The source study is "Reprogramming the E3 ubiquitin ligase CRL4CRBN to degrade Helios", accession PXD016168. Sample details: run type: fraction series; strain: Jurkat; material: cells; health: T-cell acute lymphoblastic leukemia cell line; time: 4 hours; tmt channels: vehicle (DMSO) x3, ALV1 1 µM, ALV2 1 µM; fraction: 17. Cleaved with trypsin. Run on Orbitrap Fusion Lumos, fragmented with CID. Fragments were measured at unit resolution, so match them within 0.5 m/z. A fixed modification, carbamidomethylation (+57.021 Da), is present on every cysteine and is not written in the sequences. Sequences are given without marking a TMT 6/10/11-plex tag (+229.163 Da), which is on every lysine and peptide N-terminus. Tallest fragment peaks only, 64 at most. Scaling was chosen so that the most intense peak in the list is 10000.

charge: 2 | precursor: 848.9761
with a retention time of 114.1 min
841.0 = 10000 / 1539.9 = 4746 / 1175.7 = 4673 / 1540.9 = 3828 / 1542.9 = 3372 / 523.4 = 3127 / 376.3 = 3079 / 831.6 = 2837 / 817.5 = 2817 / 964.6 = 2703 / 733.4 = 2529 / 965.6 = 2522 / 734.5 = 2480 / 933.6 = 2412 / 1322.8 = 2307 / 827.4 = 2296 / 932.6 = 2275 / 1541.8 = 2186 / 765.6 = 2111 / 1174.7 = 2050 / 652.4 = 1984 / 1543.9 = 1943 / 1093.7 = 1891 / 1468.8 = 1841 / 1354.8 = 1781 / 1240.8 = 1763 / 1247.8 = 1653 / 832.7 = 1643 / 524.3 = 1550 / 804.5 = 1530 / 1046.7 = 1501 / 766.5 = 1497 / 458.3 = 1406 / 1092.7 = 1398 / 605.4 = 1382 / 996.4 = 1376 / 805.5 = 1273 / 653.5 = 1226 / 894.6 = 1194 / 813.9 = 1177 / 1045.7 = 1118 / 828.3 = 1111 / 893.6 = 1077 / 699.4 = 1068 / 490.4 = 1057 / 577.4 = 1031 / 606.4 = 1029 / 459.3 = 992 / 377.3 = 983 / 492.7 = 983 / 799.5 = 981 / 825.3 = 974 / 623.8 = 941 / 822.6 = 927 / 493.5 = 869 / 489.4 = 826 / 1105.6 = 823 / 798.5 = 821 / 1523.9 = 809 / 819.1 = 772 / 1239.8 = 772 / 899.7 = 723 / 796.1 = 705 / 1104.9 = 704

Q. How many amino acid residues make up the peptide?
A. The peptide has 10 residues.

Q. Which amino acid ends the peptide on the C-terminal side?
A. K, that is, lysine.

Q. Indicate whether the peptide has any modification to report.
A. Nope.

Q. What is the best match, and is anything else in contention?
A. NNFQAQLEFK - 0.99

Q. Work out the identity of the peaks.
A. y1 (376.3), y1 isotope (377.3), b2 (458.3), y2 (523.4), a3 (577.4), b3 (605.4), y3 (652.4), b4 (733.4), y4 (765.6), b5 (804.5), y5 (893.6), b6 (932.6), y6 (964.6), b7 (1045.7), y7 (1092.7), b8 (1174.7), y8 (1239.8)

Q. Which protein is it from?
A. Oxysterol-binding protein-related protein 5 (OSBPL5, Q9H0X9), residues 562 to 571.

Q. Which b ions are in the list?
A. b2, b3, b4, b5, b6, b7 and b8.